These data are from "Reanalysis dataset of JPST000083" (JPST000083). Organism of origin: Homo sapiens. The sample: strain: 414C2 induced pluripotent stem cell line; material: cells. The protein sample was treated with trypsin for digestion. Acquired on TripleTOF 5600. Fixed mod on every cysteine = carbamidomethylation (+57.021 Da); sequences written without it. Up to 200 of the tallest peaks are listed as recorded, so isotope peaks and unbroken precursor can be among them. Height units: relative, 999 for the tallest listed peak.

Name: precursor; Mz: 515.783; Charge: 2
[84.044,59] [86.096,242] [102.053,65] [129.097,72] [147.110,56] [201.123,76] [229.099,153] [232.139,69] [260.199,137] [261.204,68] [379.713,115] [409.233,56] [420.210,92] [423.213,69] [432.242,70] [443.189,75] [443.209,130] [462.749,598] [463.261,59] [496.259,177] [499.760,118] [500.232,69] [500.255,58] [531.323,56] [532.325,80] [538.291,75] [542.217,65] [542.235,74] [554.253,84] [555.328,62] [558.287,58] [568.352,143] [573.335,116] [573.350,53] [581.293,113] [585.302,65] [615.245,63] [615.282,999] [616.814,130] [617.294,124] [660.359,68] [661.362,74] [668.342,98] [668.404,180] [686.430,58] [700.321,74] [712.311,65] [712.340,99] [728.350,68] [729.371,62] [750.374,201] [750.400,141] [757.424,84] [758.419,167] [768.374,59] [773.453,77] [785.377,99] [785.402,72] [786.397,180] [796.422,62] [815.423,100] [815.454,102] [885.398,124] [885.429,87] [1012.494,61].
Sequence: QELEAELAK
Match confidence: 40%
Competing matches: EGASILLDGR, 10%
More than one peptide fits the precursor and some of the fragments.
Assignments (top candidate):
immonium E-H2O 84.044
immonium L/I 86.096
y2-NH3 201.123
b4 500.232
y5 531.323
b5-NH3 554.253
y6 660.359
b6 700.321
y7 773.453